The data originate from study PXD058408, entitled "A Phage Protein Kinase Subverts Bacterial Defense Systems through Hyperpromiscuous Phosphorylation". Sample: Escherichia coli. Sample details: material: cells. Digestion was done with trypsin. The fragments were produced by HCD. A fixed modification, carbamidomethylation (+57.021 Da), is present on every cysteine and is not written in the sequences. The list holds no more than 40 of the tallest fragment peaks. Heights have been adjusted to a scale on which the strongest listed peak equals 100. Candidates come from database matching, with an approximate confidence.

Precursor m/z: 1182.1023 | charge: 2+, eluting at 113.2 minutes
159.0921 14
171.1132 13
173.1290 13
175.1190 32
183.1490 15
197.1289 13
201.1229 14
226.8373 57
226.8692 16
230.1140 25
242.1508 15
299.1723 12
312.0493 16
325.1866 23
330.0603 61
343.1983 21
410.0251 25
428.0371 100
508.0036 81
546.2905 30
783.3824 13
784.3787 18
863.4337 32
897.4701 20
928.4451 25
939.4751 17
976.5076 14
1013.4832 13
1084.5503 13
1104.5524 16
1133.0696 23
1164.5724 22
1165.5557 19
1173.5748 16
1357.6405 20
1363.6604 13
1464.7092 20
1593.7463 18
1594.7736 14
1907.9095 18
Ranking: {"GATLIGSGIETMQQISMVGNDLK": 0.90}
Monoisotopic mass: 2362.1872 Da; Precursor mass error: +1.2 ppm; Protein's organism: Escherichia coli
What each peak is: {"b3": 230.11, "b4-H2O": 325.19, "b4": 343.20, "y5": 546.29, "y8": 863.43, "y9": 976.51, "y10": 1104.55, "prec-NH3++": 1173.57, "y12": 1363.66, "y13": 1464.71, "y14": 1593.75, "y18": 1907.91}